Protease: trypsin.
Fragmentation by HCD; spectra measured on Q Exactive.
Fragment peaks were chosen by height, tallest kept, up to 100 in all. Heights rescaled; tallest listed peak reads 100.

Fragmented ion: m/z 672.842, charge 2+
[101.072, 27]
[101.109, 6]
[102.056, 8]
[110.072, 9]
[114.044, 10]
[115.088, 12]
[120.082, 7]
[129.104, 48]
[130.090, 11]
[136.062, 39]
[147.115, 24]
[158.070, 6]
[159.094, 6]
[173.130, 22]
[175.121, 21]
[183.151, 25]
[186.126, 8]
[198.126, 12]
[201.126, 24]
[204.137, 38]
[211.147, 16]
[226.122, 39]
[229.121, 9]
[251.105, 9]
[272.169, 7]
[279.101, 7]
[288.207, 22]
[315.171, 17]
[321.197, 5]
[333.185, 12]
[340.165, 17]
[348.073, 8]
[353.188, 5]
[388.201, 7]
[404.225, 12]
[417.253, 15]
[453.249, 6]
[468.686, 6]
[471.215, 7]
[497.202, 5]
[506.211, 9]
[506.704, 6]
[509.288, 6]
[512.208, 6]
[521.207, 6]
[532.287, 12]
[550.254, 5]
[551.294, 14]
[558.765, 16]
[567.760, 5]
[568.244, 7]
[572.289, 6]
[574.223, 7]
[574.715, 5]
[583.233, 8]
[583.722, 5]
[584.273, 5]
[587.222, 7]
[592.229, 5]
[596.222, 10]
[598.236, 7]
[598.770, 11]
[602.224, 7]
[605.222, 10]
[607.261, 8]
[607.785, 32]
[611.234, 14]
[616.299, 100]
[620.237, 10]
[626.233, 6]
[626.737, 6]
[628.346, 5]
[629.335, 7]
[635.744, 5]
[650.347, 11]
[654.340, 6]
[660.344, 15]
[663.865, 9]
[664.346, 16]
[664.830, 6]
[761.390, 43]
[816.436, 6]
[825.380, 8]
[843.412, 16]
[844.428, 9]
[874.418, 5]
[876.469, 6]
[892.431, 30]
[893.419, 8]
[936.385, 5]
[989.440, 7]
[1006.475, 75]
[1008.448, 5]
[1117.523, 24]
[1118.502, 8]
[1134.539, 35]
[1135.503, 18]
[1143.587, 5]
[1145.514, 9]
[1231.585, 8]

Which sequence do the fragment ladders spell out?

Since the precursor at m/z 672.842 has charge 2+, its neutral mass is 1343.669 Da.

y ions: C-terminus first, starting mass water plus a proton (19.018):
y1 175.121: +156.103 = R
y2 288.207: +113.086 = L/I
y3 417.253: +129.046 = E
y5 660.344: +243.091 = perhaps D + Q, or E + N, or G + W (order unknown)
y6 761.390: +101.046 = T
y7 892.431: +131.041 = M
y8 1006.475: +114.044 = N
y9 1134.539: +128.064 = Q
y10 1231.585: +97.046 = P
From the final y ion to the full peptide (MH+): 113.09 = L/I

b series, read from the N-terminus, beginning at a proton (1.007):
b2 211.147: +210.140 = perhaps L/I + P (order unknown)
b4 453.249: +242.102 = perhaps N + Q (order unknown)

Combined: LPQNMT(243.091 Da)ELR. These steps give only the mass of each gap. I and L are not distinguished.

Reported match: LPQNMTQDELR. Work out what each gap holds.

243.091: QD, 243.086 by calculation
Total: 1343.650 Da calculated, 1343.669 Da from the precursor.

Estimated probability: 0.99
Matched peaks: 101.07 [Q immonium]; 102.06 [E immonium]; 175.12 [y1]; 183.15 [a2]; 211.15 [b2]; 288.21 [y2]; 321.20 [b3-H2O]; 340.17 [internal PQN]; 417.25 [y3]; 453.25 [b4]; 558.77 [y9-H2O²⁺]; 607.79 [y10-NH3²⁺]; 616.30 [y10²⁺]; 660.34 [y5]; 761.39 [y6]; 874.42 [y7-H2O]; 892.43 [y7]; 989.44 [y8-NH3]; 1006.48 [y8]; 1117.52 [y9-NH3]; 1134.54 [y9]; 1231.59 [y10]